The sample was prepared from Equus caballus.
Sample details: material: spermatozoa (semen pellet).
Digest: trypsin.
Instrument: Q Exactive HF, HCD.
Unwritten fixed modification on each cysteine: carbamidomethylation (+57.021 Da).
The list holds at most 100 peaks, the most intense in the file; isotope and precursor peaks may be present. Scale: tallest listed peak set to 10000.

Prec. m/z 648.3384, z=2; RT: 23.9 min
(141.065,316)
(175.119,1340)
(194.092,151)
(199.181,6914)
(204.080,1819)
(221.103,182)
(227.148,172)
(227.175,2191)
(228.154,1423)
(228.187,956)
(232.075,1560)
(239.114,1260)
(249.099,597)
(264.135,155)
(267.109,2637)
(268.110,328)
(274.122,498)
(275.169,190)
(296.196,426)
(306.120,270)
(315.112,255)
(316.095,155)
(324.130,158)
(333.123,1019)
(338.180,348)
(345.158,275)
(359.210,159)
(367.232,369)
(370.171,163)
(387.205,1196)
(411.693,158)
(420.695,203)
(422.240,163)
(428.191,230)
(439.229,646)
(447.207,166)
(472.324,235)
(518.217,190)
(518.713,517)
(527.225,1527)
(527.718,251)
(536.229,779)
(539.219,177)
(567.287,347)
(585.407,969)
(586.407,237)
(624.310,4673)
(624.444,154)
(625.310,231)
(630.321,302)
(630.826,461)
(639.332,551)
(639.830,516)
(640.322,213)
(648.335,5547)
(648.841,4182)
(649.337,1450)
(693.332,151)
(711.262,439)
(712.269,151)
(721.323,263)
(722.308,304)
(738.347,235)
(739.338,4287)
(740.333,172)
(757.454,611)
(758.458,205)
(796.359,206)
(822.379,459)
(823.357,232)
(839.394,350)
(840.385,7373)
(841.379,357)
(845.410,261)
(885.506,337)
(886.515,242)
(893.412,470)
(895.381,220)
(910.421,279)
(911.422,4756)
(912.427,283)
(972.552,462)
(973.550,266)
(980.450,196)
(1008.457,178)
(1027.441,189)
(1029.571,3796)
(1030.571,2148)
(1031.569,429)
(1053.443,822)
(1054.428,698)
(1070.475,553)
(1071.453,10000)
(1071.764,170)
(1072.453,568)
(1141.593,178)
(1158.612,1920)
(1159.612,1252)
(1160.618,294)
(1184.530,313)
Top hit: HEGSQGDIALLR (confidence 99%)
Modifications: none
Bond coverage: 10 of 11
Fragment matches: 175.119 [y1+] | 239.114 [a2+] | 249.099 [b2-H2O+] | 267.109 [b2+] | 268.110 [b2+ isotope] | 306.120 [b3-H2O+] | 324.130 [b3+] | 472.324 [y4+] | 539.219 [b5+] | 585.407 [y5+] | 586.407 [y5+ isotope] | 639.332 [prec-H2O++] | 639.830 [prec-H2O++ isotope] | 648.335 [prec++] | 648.841 [prec++ isotope] | 649.337 [prec++ 2nd isotope] | 711.262 [b7+] | 712.269 [b7+ isotope] | 757.454 [y7+] | 758.458 [y7+ isotope] | 885.506 [y8+] | 886.515 [y8+ isotope] | 895.381 [b9+] | 972.552 [y9+] | 973.550 [y9+ isotope] | 1008.457 [b10+] | 1029.571 [y10+] | 1030.571 [y10+ isotope] | 1031.569 [y10+ 2nd isotope] | 1141.593 [y11-NH3+] | 1158.612 [y11+] | 1159.612 [y11+ isotope] | 1160.618 [y11+ 2nd isotope]
Probable second peptide in the scan: LICATNGQTYR/2 at m/z 648.82, with 227.175 [b2+] | 338.180 [y2+] | 387.205 [b3+] | 439.229 [y3+] | 567.287 [y4+] | 624.310 [y5+] | 738.347 [y6+] | 839.394 [y7+]